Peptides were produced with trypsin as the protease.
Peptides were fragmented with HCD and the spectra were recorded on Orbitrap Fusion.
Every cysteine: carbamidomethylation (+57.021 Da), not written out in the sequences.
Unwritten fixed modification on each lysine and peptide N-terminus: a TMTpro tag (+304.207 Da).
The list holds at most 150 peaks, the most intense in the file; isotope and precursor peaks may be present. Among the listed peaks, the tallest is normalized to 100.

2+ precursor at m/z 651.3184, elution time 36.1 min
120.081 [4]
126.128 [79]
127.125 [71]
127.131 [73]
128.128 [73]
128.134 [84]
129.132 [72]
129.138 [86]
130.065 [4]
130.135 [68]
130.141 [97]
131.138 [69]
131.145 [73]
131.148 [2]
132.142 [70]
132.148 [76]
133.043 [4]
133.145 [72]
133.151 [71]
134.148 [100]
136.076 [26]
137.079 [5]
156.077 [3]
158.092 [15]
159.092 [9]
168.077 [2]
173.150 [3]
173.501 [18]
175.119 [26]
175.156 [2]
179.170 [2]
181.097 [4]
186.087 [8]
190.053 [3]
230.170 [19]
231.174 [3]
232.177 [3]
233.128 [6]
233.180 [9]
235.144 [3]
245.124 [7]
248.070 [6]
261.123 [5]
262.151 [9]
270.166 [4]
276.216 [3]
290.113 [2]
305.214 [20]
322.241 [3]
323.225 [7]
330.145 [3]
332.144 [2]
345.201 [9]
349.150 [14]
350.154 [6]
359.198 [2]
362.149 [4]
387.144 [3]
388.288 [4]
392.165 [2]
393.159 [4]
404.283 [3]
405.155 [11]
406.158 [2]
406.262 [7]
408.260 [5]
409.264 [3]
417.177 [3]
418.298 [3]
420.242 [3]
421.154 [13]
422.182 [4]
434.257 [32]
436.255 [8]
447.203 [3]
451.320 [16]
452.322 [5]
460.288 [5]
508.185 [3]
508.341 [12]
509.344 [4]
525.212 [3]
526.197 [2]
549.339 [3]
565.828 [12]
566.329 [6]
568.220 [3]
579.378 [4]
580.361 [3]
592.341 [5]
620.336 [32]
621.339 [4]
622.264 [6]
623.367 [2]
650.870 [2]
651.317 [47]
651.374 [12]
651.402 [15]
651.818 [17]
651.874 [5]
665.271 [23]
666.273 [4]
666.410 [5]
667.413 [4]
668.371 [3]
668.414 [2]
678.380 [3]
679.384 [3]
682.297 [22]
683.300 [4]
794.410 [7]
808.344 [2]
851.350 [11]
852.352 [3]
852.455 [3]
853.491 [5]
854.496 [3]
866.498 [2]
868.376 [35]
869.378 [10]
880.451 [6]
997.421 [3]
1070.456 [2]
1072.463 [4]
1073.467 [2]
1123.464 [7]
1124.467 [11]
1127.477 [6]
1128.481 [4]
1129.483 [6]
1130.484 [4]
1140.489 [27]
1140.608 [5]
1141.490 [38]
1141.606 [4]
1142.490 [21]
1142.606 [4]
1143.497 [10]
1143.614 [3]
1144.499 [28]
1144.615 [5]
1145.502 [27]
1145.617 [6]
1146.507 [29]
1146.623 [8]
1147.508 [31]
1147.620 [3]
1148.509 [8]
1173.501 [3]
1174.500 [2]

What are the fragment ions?
175.119 (y(1) +R), 262.151 (y(2) +S), 422.182 (y(3) +C), 682.297 (y(5) +PY), 868.376 (y(6) +W), 434.257 (b(1) +E), 620.336 (b(2) +W), 880.451 (b(4) +PY), 158.092 (y(1)-NH3), 245.124 (y(2)-NH3), 405.155 (y(3)-NH3), 568.220 (y(4)-NH3), 665.271 (y(5)-NH3), 851.350 (y(6)-NH3), 406.262 (a(1)), 592.341 (a(2)), 852.455 (a(4)), 651.317 (parent^2), 421.154 (PYC internal), 447.203 (WPY internal), 508.185 (PYCS internal), 133.043 (immonium C(cam)), 136.076 (immonium Y), 159.092 (immonium W), 305.214 (whole tag), 126.128 (reporter), 127.125 (reporter), 127.131 (reporter), 128.128 (reporter), 128.134 (reporter), 129.132 (reporter), 129.138 (reporter), 130.135 (reporter), 130.141 (reporter), 131.138 (reporter), 131.145 (reporter), 131.148 (reporter), 132.142 (reporter), 132.148 (reporter), 133.145 (reporter), 133.151 (reporter), 134.148 (reporter), 137.079 (immonium Y isotope), 406.158 (y(3)-NH3 isotope), 621.339 (b(2) isotope), 651.818 (parent^2 isotope), 666.273 (y(5)-NH3 isotope), 683.300 (y(5) isotope), 852.352 (y(6)-NH3 isotope), 869.378 (y(6) isotope)

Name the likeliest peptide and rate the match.
EWPYCSR (confidence 99%)

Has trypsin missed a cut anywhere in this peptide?
The peptide contains none.